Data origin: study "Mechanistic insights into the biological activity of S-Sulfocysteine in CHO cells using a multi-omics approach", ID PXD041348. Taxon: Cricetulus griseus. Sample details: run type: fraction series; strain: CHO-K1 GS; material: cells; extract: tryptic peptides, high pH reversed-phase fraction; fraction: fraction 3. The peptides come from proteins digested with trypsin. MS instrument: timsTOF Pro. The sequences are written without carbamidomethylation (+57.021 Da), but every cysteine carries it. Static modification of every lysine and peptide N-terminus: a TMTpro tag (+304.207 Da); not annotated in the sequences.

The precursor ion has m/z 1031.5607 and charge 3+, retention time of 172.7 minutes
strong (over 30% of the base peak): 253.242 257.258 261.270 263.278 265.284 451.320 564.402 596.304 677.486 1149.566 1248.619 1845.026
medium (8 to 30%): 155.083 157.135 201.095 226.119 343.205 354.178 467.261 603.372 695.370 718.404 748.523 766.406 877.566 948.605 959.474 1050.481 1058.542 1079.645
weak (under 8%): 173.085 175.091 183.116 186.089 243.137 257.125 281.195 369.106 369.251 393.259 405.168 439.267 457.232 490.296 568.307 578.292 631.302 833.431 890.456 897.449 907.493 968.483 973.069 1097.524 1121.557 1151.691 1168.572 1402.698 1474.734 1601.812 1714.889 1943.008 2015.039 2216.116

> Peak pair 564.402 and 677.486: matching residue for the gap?
The interval measures 113.084 and matches leucine or isoleucine (L/I), residue mass 113.084.

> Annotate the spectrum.
1248.619 is b9; 564.402 is y2; 451.320 is y1; 1149.566 is b8; 677.486 is y3; 1845.026 is y16; 877.566 is y5; 948.605 is y6; 748.523 is y4; 155.083 is int(PG); 1050.481 is b7; 226.119 is int(PGA); 1079.645 is y7; 467.261 is int(PGAGAI); 354.178 is int(PGAGA); 718.404 is b4; 603.372 is b3; 890.456 is b6; 833.431 is b5; 1943.008 is b17; 1601.812 is b14; 186.089 is int(GAG); 1121.557 is a8; 257.125 is int(GAGA); 490.296 is b2; 1402.698 is b11; 2216.116 is b20; 1714.889 is b15

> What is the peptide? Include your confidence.
- NAIDDGCVVPGAGAIEVAMAEALIK 99%

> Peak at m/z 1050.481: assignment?
For m/z 1050.481, the assignment is b7: the first 7 residues (NAIDDGC), charge 1+.

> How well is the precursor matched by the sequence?
Using the theoretical m/z of 1031.5587, one obtains an error of +1.9 ppm.